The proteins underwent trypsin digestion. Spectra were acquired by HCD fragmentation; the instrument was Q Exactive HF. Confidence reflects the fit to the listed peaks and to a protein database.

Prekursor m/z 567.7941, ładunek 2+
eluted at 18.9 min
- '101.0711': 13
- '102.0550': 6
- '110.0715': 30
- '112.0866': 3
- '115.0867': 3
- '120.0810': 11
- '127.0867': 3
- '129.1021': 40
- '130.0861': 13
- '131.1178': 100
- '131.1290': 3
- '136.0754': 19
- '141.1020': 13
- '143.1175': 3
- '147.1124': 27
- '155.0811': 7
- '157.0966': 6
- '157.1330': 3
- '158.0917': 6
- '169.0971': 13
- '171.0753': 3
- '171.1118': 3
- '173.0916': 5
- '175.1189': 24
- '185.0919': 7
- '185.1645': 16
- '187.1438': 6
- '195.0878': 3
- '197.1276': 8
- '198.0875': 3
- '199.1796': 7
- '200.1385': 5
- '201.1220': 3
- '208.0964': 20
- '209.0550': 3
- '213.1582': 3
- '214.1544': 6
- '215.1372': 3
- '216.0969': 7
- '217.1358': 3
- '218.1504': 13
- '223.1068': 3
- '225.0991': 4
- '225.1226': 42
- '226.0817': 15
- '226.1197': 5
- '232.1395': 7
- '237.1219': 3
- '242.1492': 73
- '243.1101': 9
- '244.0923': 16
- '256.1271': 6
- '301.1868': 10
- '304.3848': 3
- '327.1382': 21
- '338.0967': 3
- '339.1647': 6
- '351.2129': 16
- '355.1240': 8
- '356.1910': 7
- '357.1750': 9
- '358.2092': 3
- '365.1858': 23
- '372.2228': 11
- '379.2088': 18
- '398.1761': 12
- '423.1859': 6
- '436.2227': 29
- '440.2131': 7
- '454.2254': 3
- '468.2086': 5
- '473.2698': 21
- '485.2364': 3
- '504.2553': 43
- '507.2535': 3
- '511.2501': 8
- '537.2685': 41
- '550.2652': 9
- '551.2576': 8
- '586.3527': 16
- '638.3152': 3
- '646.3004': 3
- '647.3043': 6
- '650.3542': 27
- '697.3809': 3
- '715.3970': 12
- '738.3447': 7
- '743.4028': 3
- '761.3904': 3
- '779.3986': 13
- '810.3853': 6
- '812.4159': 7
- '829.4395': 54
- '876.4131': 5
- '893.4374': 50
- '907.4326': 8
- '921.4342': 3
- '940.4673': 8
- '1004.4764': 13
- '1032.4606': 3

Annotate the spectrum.
y1 +K at 147.1124; y2 +A at 218.1504; y3 +M(+15.99) at 365.1858; y4 +A at 436.2227; y5 +T at 537.2685; y6 +L at 650.3542; y7 +E at 779.3986; y8 +N at 893.4374; y9++ +Q at 511.2501; b2 +LQ at 242.1492; b3 +N at 356.1910; b4 +E at 485.2364; y1-H2O at 129.1021; y1-NH3 at 130.0861; y2-H2O at 200.1385; y2-NH3 at 201.1220; y3-CH4SO at 301.1868; y4-CH4SO at 372.2228; y5-CH4SO at 473.2698; y6-CH4SO at 586.3527; y7-CH4SO at 715.3970; y7-H2O at 761.3904; y8-CH4SO at 829.4395; y8-NH3 at 876.4131; y9-NH3 at 1004.4764; b2-NH3 at 225.1226; b3-NH3 at 339.1647; b4-NH3 at 468.2086; a2 at 214.1544; internal NEL at 357.1750; immonium Q at 101.0711; immonium E at 102.0550

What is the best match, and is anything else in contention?
1. LQNELTAM(+15.99)AK: 0.99

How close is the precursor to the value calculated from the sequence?
By calculation the m/z is 567.7948, which means an error of -1.2 ppm.

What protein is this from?
Uncharacterized protein (PCOR1329_LOCUS47201, A0ABN9UC49, Prorocentrum cordatum), residues 28 to 37; the same sequence is also encoded elsewhere (other genes: 1).